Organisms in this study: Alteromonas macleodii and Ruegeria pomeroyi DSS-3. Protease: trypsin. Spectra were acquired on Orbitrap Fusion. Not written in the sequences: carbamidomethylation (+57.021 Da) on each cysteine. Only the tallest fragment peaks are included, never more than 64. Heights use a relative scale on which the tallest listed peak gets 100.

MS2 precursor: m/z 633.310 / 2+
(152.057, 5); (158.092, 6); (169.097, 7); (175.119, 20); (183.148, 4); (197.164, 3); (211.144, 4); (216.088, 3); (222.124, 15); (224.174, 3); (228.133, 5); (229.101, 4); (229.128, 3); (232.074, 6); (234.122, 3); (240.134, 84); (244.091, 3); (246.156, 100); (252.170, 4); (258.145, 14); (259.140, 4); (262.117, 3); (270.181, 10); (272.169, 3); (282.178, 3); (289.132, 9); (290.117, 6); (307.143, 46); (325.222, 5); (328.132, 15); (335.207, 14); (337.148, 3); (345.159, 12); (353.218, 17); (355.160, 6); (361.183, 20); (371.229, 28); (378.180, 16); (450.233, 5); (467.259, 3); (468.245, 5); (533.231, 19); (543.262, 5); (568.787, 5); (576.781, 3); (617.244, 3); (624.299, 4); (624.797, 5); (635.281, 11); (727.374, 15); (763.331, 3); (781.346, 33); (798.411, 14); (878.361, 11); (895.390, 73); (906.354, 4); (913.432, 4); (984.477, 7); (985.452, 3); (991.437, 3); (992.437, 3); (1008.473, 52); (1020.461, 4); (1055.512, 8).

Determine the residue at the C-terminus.
The residue is arginine (R).

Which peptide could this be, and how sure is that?
- EKINFTGDDAR: 99%

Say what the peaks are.
246.156 = y2, 240.134 = b2-H2O, 895.390 = y8, 1008.473 = y9, 781.346 = y7, 371.229 = b3, 175.119 = y1, 361.183 = y3, 533.231 = y5, 353.218 = b3-H2O, 258.145 = b2, 878.361 = y8-NH3, 158.092 = y1-NH3, 568.787 = y10²⁺, 228.133 = IN internal, 624.797 = parent-NH3²⁺, 468.245 = b4-NH3, 624.299 = parent-H2O²⁺, 1020.461 = b9, 262.117 = NF internal, 229.128 = y2-NH3, 234.122 = NF-CO internal, 763.331 = y7-H2O, 467.259 = b4-H2O

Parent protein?
DNA gyrase subunit B (gyrB, Q5LWU8, Ruegeria pomeroyi), residues 314 to 324.

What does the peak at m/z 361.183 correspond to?
The m/z 361.183 peak is y3, meaning the last 3 residues (DAR), charge 1+.